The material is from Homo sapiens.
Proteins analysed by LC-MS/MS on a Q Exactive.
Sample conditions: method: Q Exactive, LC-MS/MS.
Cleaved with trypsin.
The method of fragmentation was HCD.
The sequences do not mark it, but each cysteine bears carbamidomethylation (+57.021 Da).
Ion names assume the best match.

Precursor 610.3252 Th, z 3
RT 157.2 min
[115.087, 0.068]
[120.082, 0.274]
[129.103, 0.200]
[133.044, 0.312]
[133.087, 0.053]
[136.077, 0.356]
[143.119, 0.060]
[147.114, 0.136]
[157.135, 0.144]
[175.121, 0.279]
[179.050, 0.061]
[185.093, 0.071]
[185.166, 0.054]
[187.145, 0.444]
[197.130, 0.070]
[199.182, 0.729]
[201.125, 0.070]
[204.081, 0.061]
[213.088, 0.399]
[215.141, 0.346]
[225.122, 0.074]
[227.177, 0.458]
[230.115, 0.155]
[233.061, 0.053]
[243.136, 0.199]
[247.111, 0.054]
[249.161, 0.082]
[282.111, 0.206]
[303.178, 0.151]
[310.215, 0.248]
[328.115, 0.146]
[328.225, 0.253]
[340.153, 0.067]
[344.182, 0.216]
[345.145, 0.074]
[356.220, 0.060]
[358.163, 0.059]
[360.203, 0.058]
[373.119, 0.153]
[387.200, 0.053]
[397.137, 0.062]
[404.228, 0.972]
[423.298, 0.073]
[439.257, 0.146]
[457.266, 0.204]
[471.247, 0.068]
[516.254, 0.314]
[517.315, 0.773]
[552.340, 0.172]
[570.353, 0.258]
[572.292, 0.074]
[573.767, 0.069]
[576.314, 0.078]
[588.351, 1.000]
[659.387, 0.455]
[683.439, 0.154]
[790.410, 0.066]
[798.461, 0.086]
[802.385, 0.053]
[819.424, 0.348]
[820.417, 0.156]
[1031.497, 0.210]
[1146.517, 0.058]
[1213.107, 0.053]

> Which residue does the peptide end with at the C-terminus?
It is arginine (R).

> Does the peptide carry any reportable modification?
Yes, this peptide has deamidation on N7.

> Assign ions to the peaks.
175.121 = y1 +R; 303.178 = y2 +Q; 404.228 = y3 +T; 517.315 = y4 +I; 588.351 = y5 +A; 659.387 = y6 +A; 819.424 = y7 +C; 1031.497 = y9 +PD; 516.254 = y9++; 1146.517 = y10 +N(deam); 573.767 = y10++; 227.177 = b2 +LI; 328.225 = b3 +T; 570.353 = b5 +IE; 683.439 = b6 +I; 798.461 = b7 +N(deam); 387.200 = y3-NH3; 802.385 = y7-NH3; 310.215 = b3-H2O; 423.298 = b4-H2O; 552.340 = b5-H2O; 199.182 = a2; 185.093 = N(deam)P-CO internal; 187.145 = IT-CO internal; 197.130 = IT-H2O internal; 213.088 = N(deam)P internal; 215.141 = IT internal; 230.115 = TQ internal; 243.136 = IE internal; 328.115 = N(deam)PD internal; 340.153 = EIN(deam)-H2O internal; 344.182 = TIE internal; 356.220 = IEI internal; 358.163 = EIN(deam) internal; 373.119 = PDC internal; 457.266 = ITIE internal; 471.247 = IEIN(deam) internal; 133.044 = immonium C(cam)

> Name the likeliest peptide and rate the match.
LITIEIN(deam)PDCAAITQR
How sure: 99%
Runners-up: none

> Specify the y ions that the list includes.
y1, y2, y3, y4, y5, y6, y7, y9 and y10.